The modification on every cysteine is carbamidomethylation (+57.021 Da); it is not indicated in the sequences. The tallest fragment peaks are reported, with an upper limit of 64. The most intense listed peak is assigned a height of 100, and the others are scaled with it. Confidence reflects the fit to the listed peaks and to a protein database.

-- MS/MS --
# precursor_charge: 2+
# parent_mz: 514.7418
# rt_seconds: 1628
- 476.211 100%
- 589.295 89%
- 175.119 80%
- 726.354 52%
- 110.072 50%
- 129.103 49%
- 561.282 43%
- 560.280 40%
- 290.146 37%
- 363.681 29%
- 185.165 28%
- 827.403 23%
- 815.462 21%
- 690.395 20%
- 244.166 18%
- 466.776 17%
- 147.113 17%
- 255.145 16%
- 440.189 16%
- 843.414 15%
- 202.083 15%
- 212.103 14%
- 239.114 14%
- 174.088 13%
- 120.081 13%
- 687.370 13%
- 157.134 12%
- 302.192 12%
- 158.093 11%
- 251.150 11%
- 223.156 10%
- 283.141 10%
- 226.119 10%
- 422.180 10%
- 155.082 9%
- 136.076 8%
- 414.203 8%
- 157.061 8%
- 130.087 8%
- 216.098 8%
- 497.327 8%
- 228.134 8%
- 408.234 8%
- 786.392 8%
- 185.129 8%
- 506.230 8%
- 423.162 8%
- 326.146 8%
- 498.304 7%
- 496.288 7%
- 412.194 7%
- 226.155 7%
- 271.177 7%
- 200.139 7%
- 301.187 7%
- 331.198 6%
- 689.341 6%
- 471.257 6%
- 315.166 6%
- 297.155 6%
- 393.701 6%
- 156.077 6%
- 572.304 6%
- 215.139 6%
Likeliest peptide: NSTHIGEDR (99%)
Modified residues: none
Formula: C40H65N15O17
Monoisotopic mass: 1027.4683 Da
Backbone bonds with an ion: 6 of 8
Source protein: LETM1 domain-containing protein 1 (LETMD1, Q6P1Q0)
Measured neutral mass: 1027.469 Da
Specificity: one end was not made by the enzyme
Order not fixed by the main ion series: N1-S2, G6-E7
Marked peaks: 110.072: imm(H), 158.093: y1-NH3, 174.088: a2, 175.119: y1, 202.083: b2, 223.156: internal HI-CO, 239.114: internal TH, 251.150: internal HI, 290.146: y2, 326.146: internal STH, 363.681: y6(2+), 412.194: a4, 414.203: y7(2+), 422.180: b4-H2O, 423.162: b4-NH3, 440.189: b4, 476.211: y4, 506.230: p-NH3(2+), 589.295: y5, 726.354: y6, 827.403: y7

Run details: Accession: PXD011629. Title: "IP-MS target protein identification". Conditions of this sample: material: SDS-PAGE gel band of immunoprecipitate; treatment: immunoprecipitation with monoclonal antibody; extract: antibody pull-down, in-gel digest. Proteins were subjected to digestion with trypsin. Fragmentation type: HCD.